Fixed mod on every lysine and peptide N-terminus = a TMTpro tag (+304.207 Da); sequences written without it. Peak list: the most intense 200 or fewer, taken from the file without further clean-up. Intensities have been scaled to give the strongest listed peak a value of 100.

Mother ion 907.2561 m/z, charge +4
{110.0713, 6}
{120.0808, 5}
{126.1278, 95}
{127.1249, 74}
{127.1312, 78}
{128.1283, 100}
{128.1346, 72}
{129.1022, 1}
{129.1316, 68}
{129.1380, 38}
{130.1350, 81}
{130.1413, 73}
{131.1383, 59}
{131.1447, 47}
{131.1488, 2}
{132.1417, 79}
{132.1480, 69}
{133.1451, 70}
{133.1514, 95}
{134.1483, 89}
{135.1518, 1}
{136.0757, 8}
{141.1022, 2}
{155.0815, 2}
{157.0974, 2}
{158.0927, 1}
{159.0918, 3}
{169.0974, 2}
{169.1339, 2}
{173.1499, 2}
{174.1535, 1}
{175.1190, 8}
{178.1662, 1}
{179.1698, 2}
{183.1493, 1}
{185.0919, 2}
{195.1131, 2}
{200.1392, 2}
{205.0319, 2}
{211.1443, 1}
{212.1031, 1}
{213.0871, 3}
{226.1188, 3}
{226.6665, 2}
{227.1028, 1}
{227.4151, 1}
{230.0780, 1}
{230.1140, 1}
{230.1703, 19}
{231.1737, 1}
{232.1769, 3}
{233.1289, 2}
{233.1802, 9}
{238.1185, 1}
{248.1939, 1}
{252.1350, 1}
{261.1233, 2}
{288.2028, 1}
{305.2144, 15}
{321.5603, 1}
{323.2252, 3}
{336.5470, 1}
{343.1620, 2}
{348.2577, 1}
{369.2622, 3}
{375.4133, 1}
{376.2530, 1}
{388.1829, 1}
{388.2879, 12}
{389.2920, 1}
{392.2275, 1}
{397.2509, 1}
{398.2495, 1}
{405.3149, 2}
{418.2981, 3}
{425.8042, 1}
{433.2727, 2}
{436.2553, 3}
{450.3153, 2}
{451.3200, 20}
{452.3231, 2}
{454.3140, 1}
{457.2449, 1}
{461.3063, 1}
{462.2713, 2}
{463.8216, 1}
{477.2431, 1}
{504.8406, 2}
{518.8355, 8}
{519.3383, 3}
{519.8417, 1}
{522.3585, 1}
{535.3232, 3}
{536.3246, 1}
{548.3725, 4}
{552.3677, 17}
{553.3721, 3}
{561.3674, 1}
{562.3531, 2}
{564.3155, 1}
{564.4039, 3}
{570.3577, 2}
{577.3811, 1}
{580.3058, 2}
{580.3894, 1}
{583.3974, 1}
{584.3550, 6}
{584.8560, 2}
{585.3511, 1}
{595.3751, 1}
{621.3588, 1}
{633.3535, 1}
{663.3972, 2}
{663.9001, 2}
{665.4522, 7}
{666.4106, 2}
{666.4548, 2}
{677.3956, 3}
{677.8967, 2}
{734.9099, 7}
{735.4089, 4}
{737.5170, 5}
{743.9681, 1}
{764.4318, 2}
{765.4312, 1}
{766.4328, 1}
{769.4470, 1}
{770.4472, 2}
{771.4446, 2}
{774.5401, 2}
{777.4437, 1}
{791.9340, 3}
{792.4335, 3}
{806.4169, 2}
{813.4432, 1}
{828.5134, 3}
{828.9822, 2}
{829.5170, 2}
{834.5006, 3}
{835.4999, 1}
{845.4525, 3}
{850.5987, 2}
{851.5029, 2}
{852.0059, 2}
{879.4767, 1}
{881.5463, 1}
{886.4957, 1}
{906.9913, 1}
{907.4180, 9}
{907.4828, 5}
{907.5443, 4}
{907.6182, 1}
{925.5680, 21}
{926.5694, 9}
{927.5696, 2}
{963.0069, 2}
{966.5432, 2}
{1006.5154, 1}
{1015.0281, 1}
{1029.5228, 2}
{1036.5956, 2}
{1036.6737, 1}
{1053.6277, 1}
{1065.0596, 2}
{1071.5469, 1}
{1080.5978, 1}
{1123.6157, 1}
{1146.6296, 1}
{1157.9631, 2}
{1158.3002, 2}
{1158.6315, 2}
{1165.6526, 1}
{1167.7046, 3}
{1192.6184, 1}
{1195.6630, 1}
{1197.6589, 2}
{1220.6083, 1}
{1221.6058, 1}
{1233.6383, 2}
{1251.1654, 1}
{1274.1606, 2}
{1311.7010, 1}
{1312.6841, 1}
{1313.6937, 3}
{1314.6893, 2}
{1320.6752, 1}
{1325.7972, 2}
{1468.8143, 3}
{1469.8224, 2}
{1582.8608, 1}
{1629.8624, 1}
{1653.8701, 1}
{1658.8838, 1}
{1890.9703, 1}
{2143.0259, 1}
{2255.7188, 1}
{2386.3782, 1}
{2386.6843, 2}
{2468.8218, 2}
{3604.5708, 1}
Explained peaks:
* 126.13 = tag reporter
* 127.12 = tag reporter
* 127.13 = tag reporter
* 128.13 = tag reporter
* 128.13 = tag reporter
* 129.13 = tag reporter
* 129.14 = tag reporter
* 130.14 = tag reporter
* 130.14 = tag reporter
* 131.14 = tag reporter
* 131.14 = tag reporter
* 131.15 = tag reporter
* 132.14 = tag reporter
* 132.15 = tag reporter
* 133.15 = tag reporter
* 133.15 = tag reporter
* 134.15 = tag reporter
* 135.15 = tag reporter
* 136.08 = immonium Y
* 159.09 = immonium W
* 305.21 = whole tag
* 343.16 = N[Deamidated]NL internal
* 369.26 = b1++
* 425.80 = b2++
* 451.32 = y1
* 452.32 = y1 iso1
* 454.31 = b3++
* 518.84 = b4++
* 519.34 = b4++ iso1
* 519.84 = b4++ iso2
* 552.37 = y2
* 553.37 = y2 iso1
* 584.36 = b5++
* 584.86 = b5++ iso1
* 665.45 = y3
* 666.45 = y3 iso1
* 677.40 = b6++
* 677.90 = b6++ iso1
* 734.91 = b7++
* 735.41 = b7++ iso1
* 737.52 = b1
* 777.44 = SEKQ internal
* 791.93 = b8++
* 792.43 = b8++ iso1
* 828.51 = y4
* 829.52 = y4 iso1
* 850.60 = b2
* 851.50 = y9++
* 852.01 = y9++ iso1
* 925.57 = y5
* 926.57 = y5 iso1
* 927.57 = y5 iso2
* 963.01 = b11++
* 1006.52 = b12++
* 1036.60 = y6-NH3
* 1036.67 = b4
* 1053.63 = y6
* 1167.70 = b5
* 1468.81 = b7
* 1469.82 = b7 iso1
* 1582.86 = b8
Proposed peptides:
1. KLGEMWN[Deamidated]NLNDSEKQPYITK, 99%
Modifications: deamidation on N7 | Calculated mass: 3624.9968 Da | Error: -0.4 ppm | Cleavages seen: 16 of 19 | Source protein: High mobility group protein B3 (HMGB3, O15347) | Position in protein: 126-145 | Species: Homo sapiens | Measured neutral mass: 3624.995 Da

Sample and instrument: Sample source (organism): Homo sapiens. The sample: strain: LNCaP; material: nuclear lysate. Proteins were digested with trypsin. The fragmentation method was HCD, and the measurements were made on Orbitrap Exploris 480.